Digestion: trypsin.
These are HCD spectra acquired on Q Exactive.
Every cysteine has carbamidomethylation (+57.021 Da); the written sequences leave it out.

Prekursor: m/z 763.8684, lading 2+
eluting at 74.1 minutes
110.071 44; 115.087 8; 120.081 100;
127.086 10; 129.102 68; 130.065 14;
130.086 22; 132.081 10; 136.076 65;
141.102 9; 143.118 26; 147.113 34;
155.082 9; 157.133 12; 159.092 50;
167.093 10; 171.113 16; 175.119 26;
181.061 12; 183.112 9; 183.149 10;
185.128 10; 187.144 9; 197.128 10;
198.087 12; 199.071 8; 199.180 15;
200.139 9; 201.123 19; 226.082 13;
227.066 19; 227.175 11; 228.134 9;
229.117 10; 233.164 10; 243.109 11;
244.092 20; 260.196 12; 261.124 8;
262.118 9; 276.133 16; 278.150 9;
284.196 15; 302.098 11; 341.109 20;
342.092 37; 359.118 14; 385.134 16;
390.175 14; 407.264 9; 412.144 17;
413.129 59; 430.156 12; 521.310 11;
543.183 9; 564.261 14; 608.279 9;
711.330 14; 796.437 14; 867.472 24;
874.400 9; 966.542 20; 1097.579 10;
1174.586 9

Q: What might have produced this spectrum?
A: QDDAMVAFQNFIK
How sure: high, 99%

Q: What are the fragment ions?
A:
- 120.081: imm(F)
- 129.102: y1-H2O
- 413.129: b4-NH3
- 342.092: b3-NH3
- 147.113: y1
- 143.118: int VA-CO
- 867.472: y7
- 130.086: y1-NH3
- 244.092: b2
- 341.109: b3-H2O
- 966.542: y8
- 227.066: b2-NH3
- 412.144: b4-H2O
- 171.113: int VA
- 276.133: int FQ
- 359.118: b3
- 390.175: int FQN
- 796.437: y6
- 226.082: b2-H2O
- 430.156: b4
- 260.196: y2
- 521.310: y4
- 243.109: int QN
- 302.098: int DDA
- 1097.579: y9
- 262.118: int NF
- 407.264: y3
- 543.183: b5-H2O

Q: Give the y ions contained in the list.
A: y1, y2, y3, y4, y6, y7, y8 and y9.

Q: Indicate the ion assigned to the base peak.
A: m/z 120.081, ion imm(F), the immonium ion of phenylalanine.

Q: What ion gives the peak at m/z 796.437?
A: m/z 796.437 is identified as y6, representing the last 6 residues (FQNFIK), charge 1+.